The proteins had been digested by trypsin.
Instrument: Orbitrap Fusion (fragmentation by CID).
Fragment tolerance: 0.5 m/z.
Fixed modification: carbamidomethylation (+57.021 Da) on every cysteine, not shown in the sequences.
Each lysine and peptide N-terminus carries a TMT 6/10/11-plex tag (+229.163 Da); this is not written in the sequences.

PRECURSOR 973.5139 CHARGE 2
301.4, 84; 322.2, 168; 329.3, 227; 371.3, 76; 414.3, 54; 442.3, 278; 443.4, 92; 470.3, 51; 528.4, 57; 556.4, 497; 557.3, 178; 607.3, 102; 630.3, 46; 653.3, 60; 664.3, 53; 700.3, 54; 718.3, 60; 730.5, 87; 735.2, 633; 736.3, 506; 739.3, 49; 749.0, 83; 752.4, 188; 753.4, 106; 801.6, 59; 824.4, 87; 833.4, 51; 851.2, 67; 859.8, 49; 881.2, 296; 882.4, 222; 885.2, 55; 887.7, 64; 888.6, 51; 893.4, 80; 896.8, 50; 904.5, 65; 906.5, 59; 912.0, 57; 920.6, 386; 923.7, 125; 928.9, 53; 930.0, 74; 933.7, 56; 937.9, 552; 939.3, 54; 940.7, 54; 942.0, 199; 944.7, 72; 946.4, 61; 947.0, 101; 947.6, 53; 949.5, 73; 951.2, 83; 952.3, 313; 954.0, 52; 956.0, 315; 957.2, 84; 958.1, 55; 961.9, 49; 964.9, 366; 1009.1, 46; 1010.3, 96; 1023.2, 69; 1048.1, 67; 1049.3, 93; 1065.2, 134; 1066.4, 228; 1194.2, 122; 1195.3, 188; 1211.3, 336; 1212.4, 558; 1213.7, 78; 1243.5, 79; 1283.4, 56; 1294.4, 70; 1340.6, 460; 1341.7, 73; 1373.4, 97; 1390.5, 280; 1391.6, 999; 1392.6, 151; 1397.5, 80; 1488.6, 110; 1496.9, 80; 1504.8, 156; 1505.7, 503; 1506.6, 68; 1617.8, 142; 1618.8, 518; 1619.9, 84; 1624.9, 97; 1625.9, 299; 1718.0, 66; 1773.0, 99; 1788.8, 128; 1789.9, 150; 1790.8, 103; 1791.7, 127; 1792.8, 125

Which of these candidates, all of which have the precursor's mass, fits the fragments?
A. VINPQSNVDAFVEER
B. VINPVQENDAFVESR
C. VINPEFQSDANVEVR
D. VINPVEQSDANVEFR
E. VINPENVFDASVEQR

D
Totals of matched b and y ions: 9 for A, 11 for B, 9 for C, 17 for D and 10 for E.

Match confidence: near certain, 99%
What each peak is: y2 322.2, y5 664.3, y6 735.2, y9 1065.2, y12 1390.5, y13 1504.8, y14 1617.8, b1 329.3, b2 442.3, b3 556.4, b4 653.3, b5 752.4, b6 881.2, b9 1211.3, b13 1624.9, y6-NH3 718.3, y7-NH3 833.4, a1 301.4, a2 414.3, a3 528.4, prec-H2O²⁺ 964.9, b2 13C 443.4, b3 13C 557.3, b5 13C 753.4